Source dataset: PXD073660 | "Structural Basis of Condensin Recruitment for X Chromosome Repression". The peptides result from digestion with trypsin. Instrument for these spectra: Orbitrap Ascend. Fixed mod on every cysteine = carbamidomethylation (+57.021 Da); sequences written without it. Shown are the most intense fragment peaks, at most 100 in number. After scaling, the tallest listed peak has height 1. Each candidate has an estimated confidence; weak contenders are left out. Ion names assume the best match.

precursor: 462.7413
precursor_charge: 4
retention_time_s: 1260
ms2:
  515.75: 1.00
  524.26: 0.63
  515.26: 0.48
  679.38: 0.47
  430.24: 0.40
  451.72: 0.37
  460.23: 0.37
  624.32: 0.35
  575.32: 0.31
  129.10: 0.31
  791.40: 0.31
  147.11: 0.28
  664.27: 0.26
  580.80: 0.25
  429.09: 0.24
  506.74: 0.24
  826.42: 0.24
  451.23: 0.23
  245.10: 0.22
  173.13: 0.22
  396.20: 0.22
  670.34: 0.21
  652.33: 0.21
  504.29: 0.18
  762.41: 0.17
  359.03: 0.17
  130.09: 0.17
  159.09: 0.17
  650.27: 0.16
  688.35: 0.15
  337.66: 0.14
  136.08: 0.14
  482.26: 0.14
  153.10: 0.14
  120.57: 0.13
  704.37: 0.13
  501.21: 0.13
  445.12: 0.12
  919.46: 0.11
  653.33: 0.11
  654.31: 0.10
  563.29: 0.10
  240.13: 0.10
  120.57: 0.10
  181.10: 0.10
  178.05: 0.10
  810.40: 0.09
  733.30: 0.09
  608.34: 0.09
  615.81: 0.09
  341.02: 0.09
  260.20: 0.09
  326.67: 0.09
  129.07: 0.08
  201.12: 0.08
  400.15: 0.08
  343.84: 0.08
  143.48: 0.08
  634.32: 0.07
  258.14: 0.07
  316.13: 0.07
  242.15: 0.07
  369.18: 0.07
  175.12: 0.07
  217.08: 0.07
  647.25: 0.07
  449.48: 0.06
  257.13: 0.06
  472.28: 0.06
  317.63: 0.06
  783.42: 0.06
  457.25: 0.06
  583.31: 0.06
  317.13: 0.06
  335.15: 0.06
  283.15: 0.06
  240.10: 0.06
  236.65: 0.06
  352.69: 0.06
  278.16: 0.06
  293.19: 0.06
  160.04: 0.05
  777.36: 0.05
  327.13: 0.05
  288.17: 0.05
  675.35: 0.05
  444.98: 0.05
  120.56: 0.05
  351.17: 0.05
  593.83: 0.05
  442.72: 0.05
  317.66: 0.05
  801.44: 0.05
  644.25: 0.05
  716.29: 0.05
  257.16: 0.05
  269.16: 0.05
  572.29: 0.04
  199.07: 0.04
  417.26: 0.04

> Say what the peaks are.
* 147.11 = y1 +K
* 417.26 = y3 +NR
* 504.29 = y4 +S
* 575.32 = y5 +A
* 288.17 = y5²⁺
* 704.37 = y6 +E
* 352.69 = y6²⁺
* 791.40 = y7 +S
* 396.20 = y7²⁺
* 919.46 = y8 +Q
* 460.23 = y8²⁺
* 524.26 = y9²⁺ +Q
* 580.80 = y10²⁺ +L
* 624.32 = y11²⁺ +S
* 258.14 = b2 +EK
* 688.35 = b6
* 801.44 = b7 +L
* 129.10 = y1-H2O
* 130.09 = y1-NH3
* 451.23 = y8-H2O²⁺
* 451.72 = y8-NH3²⁺
* 515.26 = y9-H2O²⁺
* 515.75 = y9-NH3²⁺
* 572.29 = y10-NH3²⁺
* 615.81 = y11-NH3²⁺
* 240.13 = b2-H2O
* 120.57 = b2-H2O²⁺
* 369.18 = b3-H2O
* 482.26 = b4-H2O
* 583.31 = b5-H2O
* 670.34 = b6-H2O
* 783.42 = b7-H2O
* 173.13 = int(SL-CO)
* 199.07 = int(SE-H2O)
* 201.12 = int(SL)
* 217.08 = int(SE)
* 242.15 = int(LQ)
* 257.13 = int(QQ)

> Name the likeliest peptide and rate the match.
EKELTSLQQSEASNRK
How sure: 0.99
Close rivals: none in contention

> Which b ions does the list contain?
b2, b6 and b7.

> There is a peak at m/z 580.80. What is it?
The peak at m/z 580.80 is y10²⁺: the last 10 residues (LQQSEASNRK), charge 2+.

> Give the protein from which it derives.
Mitotic chromosome and X-chromosome-associated protein mix-1 (mix-1, Q09591), residues 929 to 944.